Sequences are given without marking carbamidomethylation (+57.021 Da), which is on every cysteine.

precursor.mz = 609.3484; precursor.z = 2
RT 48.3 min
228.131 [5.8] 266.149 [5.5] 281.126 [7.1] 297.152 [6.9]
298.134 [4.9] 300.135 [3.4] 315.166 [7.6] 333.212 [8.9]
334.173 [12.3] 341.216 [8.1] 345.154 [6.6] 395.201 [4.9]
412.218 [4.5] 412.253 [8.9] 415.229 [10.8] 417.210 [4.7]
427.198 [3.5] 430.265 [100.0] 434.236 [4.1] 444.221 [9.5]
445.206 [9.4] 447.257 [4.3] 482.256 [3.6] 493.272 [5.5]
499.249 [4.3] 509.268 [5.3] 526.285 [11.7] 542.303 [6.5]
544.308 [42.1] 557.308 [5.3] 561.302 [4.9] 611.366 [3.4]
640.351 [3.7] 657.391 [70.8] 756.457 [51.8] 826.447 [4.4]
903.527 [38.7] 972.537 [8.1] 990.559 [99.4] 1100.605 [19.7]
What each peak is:
mz,ion
333.212,y3 +SVK
430.265,y4 +P
544.308,y5 +N
657.391,y6 +L
756.457,y7 +V
903.527,y8 +F
990.559,y9 +S
228.131,b2 +VQ
315.166,b3 +S
561.302,b5 +FV
412.253,y4-H2O
1100.605,y10-H2O
297.152,b3-H2O
444.221,b4-H2O
445.206,b4-NH3
334.173,SFV internal
412.218,LNPS internal
447.257,SFVL internal
First choice: VQSFVLNPSVK
Match probability: 99%
Molecular formula: C56H92N14O16
Calculated mass: 1216.6816 Da
Matched intensity: 80%
Neutral mass: 1216.682 Da

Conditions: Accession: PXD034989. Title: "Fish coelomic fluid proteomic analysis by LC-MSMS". The protease used was trypsin. Instrument | timsTOF Pro.